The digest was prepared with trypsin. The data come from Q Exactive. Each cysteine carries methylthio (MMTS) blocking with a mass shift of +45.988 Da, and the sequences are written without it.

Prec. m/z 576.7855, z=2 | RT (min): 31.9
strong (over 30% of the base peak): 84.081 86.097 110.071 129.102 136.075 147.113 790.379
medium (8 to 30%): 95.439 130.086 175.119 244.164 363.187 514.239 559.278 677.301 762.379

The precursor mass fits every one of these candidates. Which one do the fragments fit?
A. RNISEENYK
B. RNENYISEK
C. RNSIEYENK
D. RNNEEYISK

It is B, RNENYISEK. b and y ion matches: 1 for A, 5 for B, 1 for C and 2 for D.

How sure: firm
What each peak is: 84.081 imm(K-NH3) | 86.097 imm(L/I) | 129.102 y1-H2O | 130.086 y1-NH3 | 136.075 imm(Y) | 147.113 y1 | 363.187 y3 | 514.239 b4 | 677.301 b5 | 790.379 b6